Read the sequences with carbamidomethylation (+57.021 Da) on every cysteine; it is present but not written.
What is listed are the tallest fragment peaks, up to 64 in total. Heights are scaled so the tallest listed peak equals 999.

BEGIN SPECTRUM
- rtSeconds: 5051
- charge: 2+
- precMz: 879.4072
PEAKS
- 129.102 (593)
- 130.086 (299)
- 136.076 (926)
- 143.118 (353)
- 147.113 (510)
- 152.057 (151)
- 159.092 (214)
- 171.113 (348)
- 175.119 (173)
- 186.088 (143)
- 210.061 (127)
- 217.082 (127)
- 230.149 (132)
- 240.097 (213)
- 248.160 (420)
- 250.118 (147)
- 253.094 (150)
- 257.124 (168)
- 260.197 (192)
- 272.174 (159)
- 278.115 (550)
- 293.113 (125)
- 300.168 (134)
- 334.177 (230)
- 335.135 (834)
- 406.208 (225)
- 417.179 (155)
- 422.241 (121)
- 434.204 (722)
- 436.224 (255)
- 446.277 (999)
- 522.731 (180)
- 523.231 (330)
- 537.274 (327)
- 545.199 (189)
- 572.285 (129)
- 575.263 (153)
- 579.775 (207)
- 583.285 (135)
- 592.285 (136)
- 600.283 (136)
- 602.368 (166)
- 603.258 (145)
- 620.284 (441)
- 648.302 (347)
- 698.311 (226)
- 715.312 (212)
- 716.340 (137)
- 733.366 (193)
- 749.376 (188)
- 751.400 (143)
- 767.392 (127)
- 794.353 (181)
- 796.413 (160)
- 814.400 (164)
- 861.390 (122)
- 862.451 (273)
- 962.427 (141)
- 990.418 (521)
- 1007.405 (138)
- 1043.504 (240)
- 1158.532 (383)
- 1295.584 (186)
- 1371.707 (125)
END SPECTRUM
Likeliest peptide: AVYEHDYETLTGMTK
Posterior probability: 99%
Mods: none
Molecular formula: C77H116N18O27S
Monoisotopic mass: 1756.7978 Da
Matched intensity: 43%
Backbone bonds with an ion: 10 of 14
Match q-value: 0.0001
Protein match: Chitinase-like protein C25A8.4 (cht-3, Q18143)
Protein positions: 993-1007
Protein's organism: Caenorhabditis elegans
Precursor neutral mass: 1756.800 Da
Order not shown by the fragments: A1-V2, Y7-E8, T9-L10, G12-M13
Explained peaks: 129.102 y1-H2O | 130.086 y1-NH3 | 136.076 imm Y | 143.118 a2 | 147.113 y1 | 171.113 b2 | 230.149 y2-H2O | 248.160 y2 | 334.177 b3 | 436.224 y4 | 537.274 y5 | 545.199 internal YEHD | 572.285 a5 | 579.775 y10++ | 600.283 b5 | 648.302 y11++ | 715.312 b6 | 751.400 y7 | 794.353 y13++ | 862.451 y8-H2O | 1007.405 b8 | 1043.504 y9 | 1158.532 y10 | 1295.584 y11

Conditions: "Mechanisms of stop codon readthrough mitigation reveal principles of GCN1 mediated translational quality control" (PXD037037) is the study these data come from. Species listed for the study: Caenorhabditis elegans and Homo sapiens. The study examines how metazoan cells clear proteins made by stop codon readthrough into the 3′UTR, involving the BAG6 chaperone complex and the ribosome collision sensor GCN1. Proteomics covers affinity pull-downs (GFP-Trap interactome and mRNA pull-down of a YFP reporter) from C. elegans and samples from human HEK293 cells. Protease used: trypsin. Tandem mass spectra were obtained on Q Exactive HF by means of HCD fragmentation.